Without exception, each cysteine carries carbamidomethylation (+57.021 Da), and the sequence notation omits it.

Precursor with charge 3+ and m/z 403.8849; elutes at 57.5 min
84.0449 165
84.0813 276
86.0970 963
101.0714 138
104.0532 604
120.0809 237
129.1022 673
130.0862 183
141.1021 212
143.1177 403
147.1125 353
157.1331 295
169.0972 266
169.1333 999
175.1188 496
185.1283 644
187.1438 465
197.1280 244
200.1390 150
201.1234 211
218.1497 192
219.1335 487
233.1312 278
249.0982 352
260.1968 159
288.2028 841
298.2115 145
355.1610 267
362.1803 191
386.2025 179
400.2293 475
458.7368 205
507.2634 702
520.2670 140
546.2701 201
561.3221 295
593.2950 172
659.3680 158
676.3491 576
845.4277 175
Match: PVPAADMKPGAR, 0.99
Modified residues: none; Formula: C52H88N16O15S; Calculated monoisotopic mass: 1208.6336 Da; Precursor error: -0.6 ppm; Explained intensity: 32%; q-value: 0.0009; Neutral mass: 1208.633 Da; Peptide ends: one end was not made by the enzyme
Explained peaks: immonium K-NH3 (84.0813), immonium M (104.0532), a2 (169.1333), y1 (175.1188), b2 (197.1280), internal PAAD (355.1610), y4 (400.2293), y9++ (458.7368), y10++ (507.2634), y6 (659.3680), y8 (845.4277)

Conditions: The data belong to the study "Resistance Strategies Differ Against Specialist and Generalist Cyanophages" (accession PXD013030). The sample: organism: Synechococcus; treatment: cyanophage infection. Enzyme: trypsin. Instrument: Q Exactive; fragmentation: HCD.